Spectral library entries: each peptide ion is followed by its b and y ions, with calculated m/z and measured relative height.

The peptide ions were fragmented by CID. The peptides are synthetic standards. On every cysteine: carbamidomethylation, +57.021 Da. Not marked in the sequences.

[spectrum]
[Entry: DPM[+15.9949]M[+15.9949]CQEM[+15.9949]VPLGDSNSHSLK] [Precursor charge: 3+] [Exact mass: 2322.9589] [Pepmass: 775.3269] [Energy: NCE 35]
mz;I(rel);Ion
347.229;2;y3
360.122;2;b3
386.701;4;y7++
444.215;1;y8++
472.725;6;y9++
484.288;2;y4
507.158;5;b4
529.267;4;y10++
571.320;4;y5
577.794;100;y11++
627.328;9;y12++
667.188;7;b5
685.363;4;y6
700.846;6;y13++
795.247;9;b6
829.396;5;y15++
887.422;7;y8
909.411;17;y16++
924.290;6;b7
944.443;24;y9
982.929;23;y17++
989.376;4;b17++
1032.892;2;b18++
1056.447;10;y18++
1057.527;7;y10
1071.325;15;b8
1089.434;7;b19++
1104.973;1;y19++
1154.580;57;y11
1170.393;33;b9
1253.648;2;y12
1380.530;2;b11

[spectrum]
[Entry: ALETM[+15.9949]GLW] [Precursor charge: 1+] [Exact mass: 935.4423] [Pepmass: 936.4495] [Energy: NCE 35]
mz;I(rel);Ion
318.181;3;y2
415.219;2;b4
522.238;7;y4
562.254;11;b5
619.276;12;b6
623.286;18;y5
732.360;100;b7
752.328;6;y6

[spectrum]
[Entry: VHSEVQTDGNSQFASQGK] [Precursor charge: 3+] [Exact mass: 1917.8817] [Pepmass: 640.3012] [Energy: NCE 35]
mz;I(rel);Ion
204.134;17;y2
237.135;10;b2
245.635;2;y5++
276.642;4;b5++
319.169;6;y6++
324.167;3;b3
332.193;22;y3
340.672;9;b6++
383.198;11;y7++
391.196;9;b7++
419.225;100;y4
426.714;19;y8++
448.709;16;b8++
453.209;7;b4
477.220;12;b9++
483.736;17;y9++
490.262;88;y5
512.246;19;y10++
534.241;26;b10++
552.278;25;b5
569.760;33;y11++
577.757;60;b11++
620.284;31;y12++
680.336;37;b6
684.313;10;y13++
715.321;62;b13++
733.847;16;y14++
750.839;67;b14++
765.389;48;y7
781.384;15;b7
794.355;28;b15++
798.368;2;y15++
841.884;16;y16++
852.421;34;y8
858.385;59;b16++
886.895;17;b17++
896.411;22;b8
910.414;3;y17++
953.432;10;b9
966.464;10;y9
1023.485;11;y10
1067.475;17;b10
1138.512;6;y11
1154.507;5;b11
1239.560;3;y12
1282.566;1;b12

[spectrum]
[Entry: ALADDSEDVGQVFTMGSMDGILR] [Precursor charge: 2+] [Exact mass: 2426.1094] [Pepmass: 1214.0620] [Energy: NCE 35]
mz;I(rel);Ion
458.309;15;y4
486.219;4;b5
573.251;8;b6
702.294;4;b7
704.376;8;y6
727.860;2;y13++
756.371;1;y14++
791.408;16;y7
817.321;11;b8
848.429;83;y8
916.389;26;b9
971.456;3;y18++
973.411;6;b10
979.470;37;y9
1028.969;3;y19++
1080.518;75;y10
1086.483;5;y20++
1101.469;18;b11
1122.001;12;y21++
1178.543;2;y22++
1200.538;30;b12
1227.586;92;y11
1326.654;45;y12
1347.606;23;b13
1448.654;13;b14
1454.713;14;y13
1511.734;100;y14
1579.694;23;b15
1610.803;18;y15
1636.716;5;b16
1723.748;3;b17
1725.830;14;y16
1854.788;7;b18
1941.904;4;y18
1969.815;7;b19

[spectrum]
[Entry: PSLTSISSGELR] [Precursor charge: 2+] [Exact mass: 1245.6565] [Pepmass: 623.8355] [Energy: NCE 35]
mz;I(rel);Ion
185.092;3;b2
288.203;16;y2
298.176;6;b3
381.211;11;y7++
399.224;11;b4
417.246;2;y3
424.727;2;y8++
474.267;8;y4
475.251;2;y9++
486.256;8;b5
531.793;5;y10++
561.299;19;y5
599.340;14;b6
648.331;100;y6
686.372;3;b7
761.415;42;y7
773.404;2;b8
830.425;2;b9
848.447;50;y8
949.495;33;y9
959.468;9;b10
1062.579;16;y10
1072.552;3;b11
1149.611;7;y11

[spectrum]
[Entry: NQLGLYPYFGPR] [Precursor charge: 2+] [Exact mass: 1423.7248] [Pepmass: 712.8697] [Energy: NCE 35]
mz;I(rel);Ion
243.109;15;b2
329.193;8;y3
356.193;18;b3
413.214;8;b4
476.262;5;y4
526.298;33;b5
591.819;4;y10++
639.325;4;y5
655.848;15;y11++
689.362;40;b6
736.378;100;y6
786.414;2;b7
899.441;88;y7
949.478;3;b8
1012.525;17;y8
1069.547;73;y9
1096.546;8;b9
1153.568;1;b10
1182.631;37;y10
1250.620;1;b11

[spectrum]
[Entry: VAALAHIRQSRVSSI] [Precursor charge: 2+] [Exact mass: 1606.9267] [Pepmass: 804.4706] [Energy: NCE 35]
mz;I(rel);Ion
355.234;8;b4
561.336;8;y5
563.330;33;b6
591.839;17;y10++
602.357;100;b11++
627.357;17;y11++
648.367;25;y6
651.891;17;b12++
676.414;33;b7
695.407;25;b13++
719.418;8;y13++
738.923;92;b14++
754.936;25;y14++
776.426;42;y7
832.515;17;b8
932.527;17;y8
960.574;17;b9
1045.611;8;y9
1047.606;8;b10

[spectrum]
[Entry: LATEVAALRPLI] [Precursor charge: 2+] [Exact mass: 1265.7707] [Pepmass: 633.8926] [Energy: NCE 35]
mz;I(rel);Ion
245.186;3;y2
286.176;1;b3
342.239;48;y3
415.219;2;b4
463.277;6;b9++
491.308;3;y9++
498.340;43;y4
511.803;4;b10++
514.287;7;b5
541.832;6;y10++
568.345;15;b11++
577.351;10;y11++
585.324;9;b6
611.424;24;y5
656.361;8;b7
682.461;13;y6
753.498;17;y7
769.445;24;b8
852.567;6;y8
925.547;100;b9
981.609;3;y9
1082.657;1;y10
1135.683;3;b11

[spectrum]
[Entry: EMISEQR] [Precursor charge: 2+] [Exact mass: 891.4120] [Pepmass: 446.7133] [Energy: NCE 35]
mz;I(rel);Ion
175.119;8;y1
260.130;2;y4++
261.090;11;b2
303.178;34;y2
316.672;36;y5++
374.174;9;b3
382.192;3;y6++
432.220;46;y3
519.252;100;y4
590.249;2;b5
632.336;27;y5
718.308;2;b6
763.377;2;y6

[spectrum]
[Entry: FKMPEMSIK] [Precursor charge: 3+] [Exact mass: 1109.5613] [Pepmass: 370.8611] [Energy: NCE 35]
mz;I(rel);Ion
147.113;9;y1
174.118;1;y3++
204.109;3;b3++
239.638;16;y4++
252.636;3;b4++
260.197;8;y2
276.171;11;b2
304.160;4;y5++
317.157;96;b5++
347.229;62;y3
352.686;39;y6++
382.677;14;b6++
407.211;14;b3
418.206;24;y7++
426.193;3;b7++
478.269;100;y4
482.254;85;y8++
504.264;5;b4
607.312;6;y5
633.307;25;b5
704.365;10;y6
764.347;1;b6
835.405;3;y7
851.379;3;b7

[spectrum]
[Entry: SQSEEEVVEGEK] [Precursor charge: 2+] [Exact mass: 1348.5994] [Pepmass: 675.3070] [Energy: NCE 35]
mz;I(rel);Ion
216.098;14;b2
303.130;4;b3
333.177;13;y3
432.173;4;b4
462.219;25;y4
561.288;33;y5
567.762;1;y10++
631.791;2;y11++
660.356;13;y6
690.258;3;b6
789.399;30;y7
888.395;10;b8
918.441;26;y8
1017.437;9;b9
1047.484;20;y9
1074.459;1;b10
1134.516;100;y10
1203.501;7;b11